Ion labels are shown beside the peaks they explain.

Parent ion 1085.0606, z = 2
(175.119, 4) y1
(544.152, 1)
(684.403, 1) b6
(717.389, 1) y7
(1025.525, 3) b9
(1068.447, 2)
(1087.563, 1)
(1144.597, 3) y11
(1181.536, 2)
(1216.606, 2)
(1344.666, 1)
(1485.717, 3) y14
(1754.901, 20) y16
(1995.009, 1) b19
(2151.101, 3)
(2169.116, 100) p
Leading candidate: SVIDLRPEDVAQESGILGDR
Conf.: 0.90
Elemental formula: C91H153N27O34
Precursor mass error: -0.3 ppm
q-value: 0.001
Protein match: Synaptotagmin-like protein 4 (Sytl4, Q9R0Q1)
Measured neutral mass: 2168.107 Da
Order not shown by the fragments: S1-D4, L5-R6, P7-D9, V10-E13, S14-D19

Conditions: Source species: Mus musculus. Conditions of this sample: strain: NOD; material: pancreatic islets. Protein digestion was performed with trypsin. The spectra were recorded on timsTOF. Charge deconvolution was applied to those fragments whose charge was readable.